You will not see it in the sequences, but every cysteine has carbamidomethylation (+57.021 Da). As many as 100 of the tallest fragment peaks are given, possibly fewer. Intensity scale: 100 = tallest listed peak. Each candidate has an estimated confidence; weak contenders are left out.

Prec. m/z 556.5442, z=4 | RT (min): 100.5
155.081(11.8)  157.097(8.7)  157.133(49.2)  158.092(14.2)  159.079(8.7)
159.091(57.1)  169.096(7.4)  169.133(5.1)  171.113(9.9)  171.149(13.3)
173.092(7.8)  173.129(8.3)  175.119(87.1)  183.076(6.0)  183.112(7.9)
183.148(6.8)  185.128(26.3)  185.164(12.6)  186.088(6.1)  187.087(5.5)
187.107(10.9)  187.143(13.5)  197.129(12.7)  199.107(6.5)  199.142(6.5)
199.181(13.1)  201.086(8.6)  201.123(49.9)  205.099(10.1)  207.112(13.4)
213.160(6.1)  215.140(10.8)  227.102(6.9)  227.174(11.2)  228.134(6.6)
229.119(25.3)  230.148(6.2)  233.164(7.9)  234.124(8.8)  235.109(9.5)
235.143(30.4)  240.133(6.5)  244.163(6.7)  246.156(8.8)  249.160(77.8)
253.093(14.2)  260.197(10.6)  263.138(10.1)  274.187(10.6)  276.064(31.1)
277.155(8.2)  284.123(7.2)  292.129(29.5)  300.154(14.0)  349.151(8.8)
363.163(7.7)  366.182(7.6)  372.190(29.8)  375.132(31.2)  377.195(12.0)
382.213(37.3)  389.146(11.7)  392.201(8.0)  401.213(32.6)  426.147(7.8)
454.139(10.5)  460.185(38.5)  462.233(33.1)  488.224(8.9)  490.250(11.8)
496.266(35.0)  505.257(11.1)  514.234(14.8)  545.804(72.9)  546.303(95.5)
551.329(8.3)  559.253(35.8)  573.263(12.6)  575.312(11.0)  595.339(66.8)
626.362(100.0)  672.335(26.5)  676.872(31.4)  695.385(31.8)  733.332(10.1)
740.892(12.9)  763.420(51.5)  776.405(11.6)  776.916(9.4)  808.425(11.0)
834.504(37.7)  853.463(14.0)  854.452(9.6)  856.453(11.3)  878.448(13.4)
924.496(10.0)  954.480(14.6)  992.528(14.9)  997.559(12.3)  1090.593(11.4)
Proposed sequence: VCDLAIAGAYVVLDHPKPER
Probability: 99%
Elemental formula: C99H159N27O29S
Theoretical neutral mass: 2222.1518 Da
Matched intensity: 44%
Backbone bonds with an ion: 14 of 19
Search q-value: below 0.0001
Protein: M23/M37 peptidase/aminotransferase, class III (SPO0791, Q5LVB1)
Location: 231-250
Protein's organism: Ruegeria pomeroyi
Measured neutral mass: 2222.148 Da
Order not shown by the fragments: V1-D3, G8-A9, P16-K17, P18-E19
Labelled peaks:
626.362 → y5
546.303 → y9^2 iso1
175.119 → y1
545.804 → y9^2
595.339 → y10^2
763.420 → y6
460.185 → internal-CDLA
382.213 → y6^2
559.253 → b5
496.266 → y8^2
401.213 → y3
676.872 → y11^2
375.132 → b3
292.129 → internal-GAY
672.335 → b6
158.092 → y1-NH3
300.154 → internal-DLA
878.448 → y7
740.892 → y13^2
389.146 → internal-CDL
776.405 → y14^2
1090.593 → y9
488.224 → b4
363.163 → internal-AGAY

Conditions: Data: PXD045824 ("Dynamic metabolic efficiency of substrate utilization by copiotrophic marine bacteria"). The study covers Alteromonas macleodii and Ruegeria pomeroyi DSS-3. Conditions of this sample: strain: DSS-3; material: cells; medium: acetate. Peptides were produced with trypsin as the protease. Spectrometer: Orbitrap Fusion.